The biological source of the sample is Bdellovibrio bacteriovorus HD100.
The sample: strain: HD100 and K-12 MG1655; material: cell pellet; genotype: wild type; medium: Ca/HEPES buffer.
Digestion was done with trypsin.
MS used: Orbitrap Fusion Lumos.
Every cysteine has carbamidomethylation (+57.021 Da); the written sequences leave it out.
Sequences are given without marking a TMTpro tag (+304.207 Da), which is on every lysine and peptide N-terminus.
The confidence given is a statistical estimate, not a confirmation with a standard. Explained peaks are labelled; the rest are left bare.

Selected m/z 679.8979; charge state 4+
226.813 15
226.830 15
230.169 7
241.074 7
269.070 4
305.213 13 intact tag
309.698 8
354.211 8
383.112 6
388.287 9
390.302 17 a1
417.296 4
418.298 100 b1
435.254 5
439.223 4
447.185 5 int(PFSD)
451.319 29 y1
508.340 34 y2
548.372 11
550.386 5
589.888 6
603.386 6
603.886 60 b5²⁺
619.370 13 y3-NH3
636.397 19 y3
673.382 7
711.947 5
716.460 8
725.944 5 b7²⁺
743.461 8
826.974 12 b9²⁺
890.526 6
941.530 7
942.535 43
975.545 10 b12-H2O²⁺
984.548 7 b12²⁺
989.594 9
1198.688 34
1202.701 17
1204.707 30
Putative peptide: LLNEKPFSDLDSIQGK (99%)
Mods: only the fixed ones; Formula: C104[13C]21H205N23[15N]6O36; Precursor mass error: -0.1 ppm; Cleavages seen: 8 of 15; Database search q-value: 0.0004; Protein: Flagellar protein FliL (B9G79_13255, A0A1Z3NAJ5); Order not fixed by the main ion series: L2-K5, P6-F7, S8-D9, L10-S12
Probable co-eluting peptide: LPVEFVPVR/2 at m/z 680.42, with b4 743.46, b5 890.53, y8 942.54, b6 989.59